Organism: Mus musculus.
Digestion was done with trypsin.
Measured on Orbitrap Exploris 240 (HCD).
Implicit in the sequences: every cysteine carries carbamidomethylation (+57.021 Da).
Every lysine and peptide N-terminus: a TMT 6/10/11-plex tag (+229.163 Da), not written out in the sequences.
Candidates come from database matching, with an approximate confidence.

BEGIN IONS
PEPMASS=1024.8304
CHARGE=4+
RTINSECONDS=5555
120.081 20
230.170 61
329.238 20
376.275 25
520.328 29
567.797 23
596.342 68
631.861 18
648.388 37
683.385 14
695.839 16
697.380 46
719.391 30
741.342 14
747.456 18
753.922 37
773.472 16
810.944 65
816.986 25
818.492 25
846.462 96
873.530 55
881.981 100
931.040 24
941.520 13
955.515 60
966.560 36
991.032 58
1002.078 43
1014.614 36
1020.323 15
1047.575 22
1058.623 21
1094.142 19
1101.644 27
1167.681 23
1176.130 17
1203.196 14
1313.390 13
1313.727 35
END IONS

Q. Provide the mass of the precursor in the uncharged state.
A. With 1.00728 as the proton mass, (m/z − 1.00728) × 4 = 4095.292 Da.

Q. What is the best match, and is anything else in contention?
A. VFQDKDAMLNAAFALAADISSKSPVAVQGSK, probability 99%

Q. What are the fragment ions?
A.
376.275 → y1 +K
520.328 → y3 +GS
648.388 → y4 +Q
747.456 → y5 +V
818.492 → y6 +A
1014.614 → y8 +PV
1101.644 → y9 +S
773.472 → y11^2 +SK
816.986 → y12^2 +S
873.530 → y13^2 +I
931.040 → y14^2 +D
966.560 → y15^2 +A
1002.078 → y16^2 +A
1058.623 → y17^2 +L
1094.142 → y18^2 +A
1167.681 → y19^2 +F
1203.196 → y20^2 +A
329.238 → b1 +V
719.391 → b4 +FQD
596.342 → b6^2 +KD
631.861 → b7^2 +A
697.380 → b8^2 +M
753.922 → b9^2 +L
810.944 → b10^2 +N
846.462 → b11^2 +A
881.981 → b12^2 +A
955.515 → b13^2 +F
991.032 → b14^2 +A
1047.575 → b15^2 +L
1176.130 → b18^2 +AAD
1020.323 → precursor-18^4
120.081 → immonium F
230.170 → intact tag

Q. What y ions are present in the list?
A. y1, y3, y4, y5, y6, y8, y9, y11, y12, y13, y14, y15, y16, y17, y18, y19 and y20.